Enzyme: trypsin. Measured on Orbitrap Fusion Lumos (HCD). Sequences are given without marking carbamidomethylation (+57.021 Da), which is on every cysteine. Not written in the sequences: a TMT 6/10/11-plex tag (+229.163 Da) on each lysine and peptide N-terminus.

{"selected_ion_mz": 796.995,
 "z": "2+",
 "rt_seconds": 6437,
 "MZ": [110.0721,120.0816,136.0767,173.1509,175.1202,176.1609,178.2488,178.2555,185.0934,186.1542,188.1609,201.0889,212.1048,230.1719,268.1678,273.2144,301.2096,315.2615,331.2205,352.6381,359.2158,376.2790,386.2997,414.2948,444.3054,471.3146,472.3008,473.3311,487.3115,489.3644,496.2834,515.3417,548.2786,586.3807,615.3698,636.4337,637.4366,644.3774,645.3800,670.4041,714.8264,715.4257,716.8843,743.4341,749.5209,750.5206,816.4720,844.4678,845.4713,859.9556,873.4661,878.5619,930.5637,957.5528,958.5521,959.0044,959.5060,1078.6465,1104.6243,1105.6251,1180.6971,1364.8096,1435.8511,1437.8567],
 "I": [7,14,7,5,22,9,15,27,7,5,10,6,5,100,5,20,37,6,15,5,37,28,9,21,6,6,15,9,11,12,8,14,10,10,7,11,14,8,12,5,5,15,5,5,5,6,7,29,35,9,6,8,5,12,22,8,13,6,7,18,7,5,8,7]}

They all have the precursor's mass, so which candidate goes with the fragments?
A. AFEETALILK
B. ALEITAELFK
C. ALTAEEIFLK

C
Count of matched b and y ions: 5 for A, 5 for B and 14 for C.

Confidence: very strong
Identified fragments: 120.0816 (Imm-F); 230.1719 (tag ion); 273.2144 (a1); 301.2096 (b1); 376.2790 (y1); 386.2997 (a2); 414.2948 (b2); 489.3644 (y2); 515.3417 (b3); 586.3807 (b4); 636.4337 (y3); 715.4257 (b5); 749.5209 (y4); 816.4720 (a6); 844.4678 (b6); 878.5619 (y5); 957.5528 (b7); 1078.6465 (y7); 1104.6243 (b8)